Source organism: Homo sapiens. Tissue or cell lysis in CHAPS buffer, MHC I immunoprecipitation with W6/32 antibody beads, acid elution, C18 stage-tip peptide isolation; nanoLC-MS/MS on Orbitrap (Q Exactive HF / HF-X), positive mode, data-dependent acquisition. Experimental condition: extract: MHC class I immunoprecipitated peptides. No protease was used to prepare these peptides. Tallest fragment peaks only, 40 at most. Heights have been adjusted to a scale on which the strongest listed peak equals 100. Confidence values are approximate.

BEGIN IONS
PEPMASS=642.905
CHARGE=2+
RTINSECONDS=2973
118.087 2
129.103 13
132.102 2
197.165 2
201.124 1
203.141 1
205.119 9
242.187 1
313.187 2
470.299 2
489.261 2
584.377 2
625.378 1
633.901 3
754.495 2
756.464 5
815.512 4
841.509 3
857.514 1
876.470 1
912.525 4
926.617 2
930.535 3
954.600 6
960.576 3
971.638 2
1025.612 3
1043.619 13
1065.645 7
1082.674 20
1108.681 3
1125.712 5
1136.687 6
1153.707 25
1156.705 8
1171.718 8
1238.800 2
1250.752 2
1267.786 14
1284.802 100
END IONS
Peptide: KLLDRKSLQAI [firm, 99%]
Molecular formula: C57H105N17O16 | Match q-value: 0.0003 | Source protein: WASH complex subunit 4 (WASHC4, Q2M389) | Residues: 373-383 | Measured neutral mass: 1283.795 Da
Assigned peaks:
132.102: y1
203.141: y2
242.187: b2
313.187: y3-H2O
470.299: b4
633.901: p-H2O++
754.495: b6
815.512: y7
912.525: y8-H2O
926.617: a8
930.535: y8
954.600: b8
1025.612: y9-H2O
1043.619: y9
1065.645: b9-NH3
1082.674: b9
1125.712: a10
1136.687: b10-NH3
1153.707: b10
1156.705: y10
1284.802: p